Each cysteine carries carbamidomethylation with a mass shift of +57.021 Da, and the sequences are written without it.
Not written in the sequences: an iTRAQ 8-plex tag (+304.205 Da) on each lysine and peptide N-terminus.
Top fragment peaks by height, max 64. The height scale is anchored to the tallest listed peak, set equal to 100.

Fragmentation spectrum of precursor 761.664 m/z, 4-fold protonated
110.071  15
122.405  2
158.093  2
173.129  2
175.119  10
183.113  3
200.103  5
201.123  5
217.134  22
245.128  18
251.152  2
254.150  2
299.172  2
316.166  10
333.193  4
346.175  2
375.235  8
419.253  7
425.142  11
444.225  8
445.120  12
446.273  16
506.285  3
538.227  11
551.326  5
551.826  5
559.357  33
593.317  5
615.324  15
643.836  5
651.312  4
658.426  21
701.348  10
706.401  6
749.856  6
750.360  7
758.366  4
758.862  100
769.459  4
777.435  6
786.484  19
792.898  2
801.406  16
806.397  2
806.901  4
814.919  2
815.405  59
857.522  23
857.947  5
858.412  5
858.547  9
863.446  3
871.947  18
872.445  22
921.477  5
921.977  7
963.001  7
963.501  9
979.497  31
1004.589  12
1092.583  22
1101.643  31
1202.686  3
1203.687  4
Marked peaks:
175.119 y1
375.235 y3
446.273 y4
559.357 y5
658.426 y6
786.484 y7
857.522 y8
1004.589 y9
1101.643 y10
551.326 y10++
1202.686 y11
419.253 b1
506.285 b2
593.317 b3
706.401 b4
777.435 b5
979.497 b7
1092.583 b8
615.324 b9++
643.836 b10++
701.348 b11++
758.862 b12++
815.405 b13++
871.947 b14++
921.477 b15++
158.093 y1-NH3
769.459 y7-NH3
749.856 b12-H2O++
806.397 b13-H2O++
806.901 b13-NH3++
963.001 b16-H2O++
963.501 b16-NH3++
173.129 internal-SI-CO
183.113 internal-SI-H2O
200.103 internal-AQ
201.123 internal-SI
217.134 internal-PF-CO
245.128 internal-PF
251.152 internal-IH
299.172 internal-AQV
316.166 internal-PFA
346.175 internal-TPF
425.142 internal-HGDD
444.225 internal-PFAQ
110.071 Imm-H
551.826 y10++ isotope
750.360 b12-H2O++ isotope
872.445 b14++ isotope
921.977 b15++ isotope
Candidates:
  NSSIASDIHGDDLIVTPFAQVLASLR (confidence 99%)
PTMs: only the fixed ones
Elemental formula: C127[13C]7H219N36[15N]O43
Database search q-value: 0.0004
Neutral mass: 3042.627 Da

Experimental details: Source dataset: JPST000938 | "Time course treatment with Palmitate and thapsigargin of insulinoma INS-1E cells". The sample was obtained from Rattus rattus. Conditions of this sample: material: INS-1E insulinoma cells; strain: INS-1E. Protein digestion was performed with trypsin. Mass spectrometer: LTQ Orbitrap Velos. Fragmentation method: HCD.